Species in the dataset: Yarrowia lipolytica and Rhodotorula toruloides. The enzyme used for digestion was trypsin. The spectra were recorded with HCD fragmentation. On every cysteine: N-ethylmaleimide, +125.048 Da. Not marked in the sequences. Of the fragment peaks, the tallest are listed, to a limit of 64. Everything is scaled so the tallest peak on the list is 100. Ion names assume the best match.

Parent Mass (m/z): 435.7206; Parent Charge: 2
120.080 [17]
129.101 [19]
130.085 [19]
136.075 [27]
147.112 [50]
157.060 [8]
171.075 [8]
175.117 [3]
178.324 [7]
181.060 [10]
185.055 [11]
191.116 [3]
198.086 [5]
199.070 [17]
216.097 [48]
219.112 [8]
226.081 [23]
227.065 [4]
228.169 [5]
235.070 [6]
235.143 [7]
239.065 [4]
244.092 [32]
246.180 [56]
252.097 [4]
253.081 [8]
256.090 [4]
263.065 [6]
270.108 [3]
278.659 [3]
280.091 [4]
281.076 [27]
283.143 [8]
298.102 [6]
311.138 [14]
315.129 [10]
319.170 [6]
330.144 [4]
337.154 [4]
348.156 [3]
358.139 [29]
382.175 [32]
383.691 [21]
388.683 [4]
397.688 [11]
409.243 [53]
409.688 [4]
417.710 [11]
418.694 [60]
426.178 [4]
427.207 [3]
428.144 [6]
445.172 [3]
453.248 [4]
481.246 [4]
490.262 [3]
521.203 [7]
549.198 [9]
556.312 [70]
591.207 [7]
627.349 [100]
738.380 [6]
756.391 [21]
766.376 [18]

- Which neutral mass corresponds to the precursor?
  Neutral mass: 869.427 Da; formula: (m/z − 1.00728) × 2.

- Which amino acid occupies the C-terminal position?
  Lysine, i.e. K.

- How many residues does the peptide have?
  Number of residues: 7.

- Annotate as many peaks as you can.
  147.112 (y1 +K) | 246.180 (y2 +V) | 409.243 (y3 +Y) | 556.312 (y4 +F) | 278.659 (y4++) | 627.349 (y5 +A) | 756.391 (y6 +E) | 244.092 (b2 +NE) | 315.129 (b3 +A) | 129.101 (y1-H2O) | 130.085 (y1-NH3) | 228.169 (y2-H2O) | 738.380 (y6-H2O) | 226.081 (b2-H2O) | 227.065 (b2-NH3) | 298.102 (b3-NH3) | 445.172 (b4-NH3) | 216.097 (a2) | 427.207 (prec-NH3++) | 191.116 (int AF-CO) | 219.112 (int AF) | 283.143 (int FY-CO) | 311.138 (int FY) | 330.144 (int EAF-H2O) | 348.156 (int EAF) | 382.175 (int AFY) | 481.246 (int AFYV) | 120.080 (immonium F) | 136.075 (immonium Y)

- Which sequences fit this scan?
  * NEAFYVK - 99%

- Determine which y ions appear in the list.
  y1, y2, y3, y4, y5 and y6.

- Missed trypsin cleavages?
  It has none.

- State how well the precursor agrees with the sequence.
  The computed m/z is 435.7214; the error is therefore -1.9 ppm.

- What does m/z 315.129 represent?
  The m/z 315.129 peak is b3, meaning the first 3 residues (NEA), charge 1+.